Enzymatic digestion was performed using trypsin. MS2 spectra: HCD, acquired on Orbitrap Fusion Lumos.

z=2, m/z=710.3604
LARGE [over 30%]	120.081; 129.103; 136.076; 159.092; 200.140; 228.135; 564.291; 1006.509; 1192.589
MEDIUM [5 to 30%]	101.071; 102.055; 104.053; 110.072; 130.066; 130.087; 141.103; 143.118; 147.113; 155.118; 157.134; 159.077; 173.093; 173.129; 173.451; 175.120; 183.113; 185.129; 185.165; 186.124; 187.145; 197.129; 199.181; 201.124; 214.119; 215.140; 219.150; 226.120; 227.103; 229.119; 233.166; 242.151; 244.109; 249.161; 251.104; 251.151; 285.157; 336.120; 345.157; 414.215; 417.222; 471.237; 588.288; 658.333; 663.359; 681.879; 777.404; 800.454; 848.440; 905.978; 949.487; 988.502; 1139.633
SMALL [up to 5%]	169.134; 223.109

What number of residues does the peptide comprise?
Peptide length = 13 residues.

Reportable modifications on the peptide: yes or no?
No, none to report.

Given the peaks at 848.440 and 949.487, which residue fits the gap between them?
The peaks are 101.047 apart, matching threonine (T) with residue mass 101.048.

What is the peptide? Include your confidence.
#1 NLWGTANVFGNAR, 99%

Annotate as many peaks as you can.
200.140: a2, 159.092: imm(W), 1006.509: y10, 564.291: y5, 120.081: imm(F), 228.135: b2, 1192.589: y11, 777.404: y7, 848.440: y8, 414.215: b3, 949.487: y9, 175.120: y1, 417.222: y4, 663.359: y6, 214.119: int(NV), 988.502: y10-H2O, 186.124: int(NV-CO), 173.093: int(TA), 285.157: int(ANV), 588.288: y11-NH3²⁺, 345.157: int(WGT), 159.077: int(GT), 471.237: b4, 244.109: int(WG)

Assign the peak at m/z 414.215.
It is b3 at m/z 414.215: the first 3 residues (NLW), charge 1+.

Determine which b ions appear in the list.
b2, b3 and b4.

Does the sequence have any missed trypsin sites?
No site was missed.

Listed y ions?
y1, y4, y5, y6, y7, y8, y9, y10 and y11.